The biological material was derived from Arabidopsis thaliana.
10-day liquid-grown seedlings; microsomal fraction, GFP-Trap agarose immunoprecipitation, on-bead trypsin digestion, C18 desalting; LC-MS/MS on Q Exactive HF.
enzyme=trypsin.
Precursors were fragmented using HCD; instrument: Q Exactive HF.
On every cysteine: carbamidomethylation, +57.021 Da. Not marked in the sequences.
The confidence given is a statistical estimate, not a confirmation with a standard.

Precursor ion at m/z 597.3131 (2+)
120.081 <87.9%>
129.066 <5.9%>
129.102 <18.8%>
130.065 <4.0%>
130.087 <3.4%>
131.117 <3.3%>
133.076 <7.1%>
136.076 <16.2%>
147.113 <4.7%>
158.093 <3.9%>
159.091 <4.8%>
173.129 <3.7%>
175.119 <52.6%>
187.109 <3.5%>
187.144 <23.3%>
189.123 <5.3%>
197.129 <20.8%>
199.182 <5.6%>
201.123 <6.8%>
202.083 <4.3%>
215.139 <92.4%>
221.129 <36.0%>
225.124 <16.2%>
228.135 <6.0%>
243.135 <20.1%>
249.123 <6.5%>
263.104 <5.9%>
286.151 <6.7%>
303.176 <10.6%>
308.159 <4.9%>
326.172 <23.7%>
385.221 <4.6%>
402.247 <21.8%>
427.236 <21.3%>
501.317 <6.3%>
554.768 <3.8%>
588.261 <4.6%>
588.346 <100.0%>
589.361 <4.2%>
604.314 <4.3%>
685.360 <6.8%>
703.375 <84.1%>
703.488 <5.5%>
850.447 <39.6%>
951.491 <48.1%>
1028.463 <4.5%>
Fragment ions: Imm-F (120.081) | y1-17 (158.093) | y1 (175.119) | SV internal (187.109) | a2 (215.139) | TF-28 internal (221.129) | b2-18 (225.124) | VQ internal (228.135) | b2 (243.135) | TF internal (249.123) | FD internal (263.104) | y2-17 (286.151) | y2 (303.176) | b3-18 (326.172) | y3-17 (385.221) | y3 (402.247) | y4 (501.317) | y5 (588.346) | y6-18 (685.360) | y6 (703.375) | y7 (850.447) | y8 (951.491)
Peptide candidates:
1. ELTFDSVVQR 99%
Chemical formula: C52H84N14O18; Mass error: +2.4 ppm; Measured neutral mass: 1192.612 Da; Stretches of unproven order: E1-L2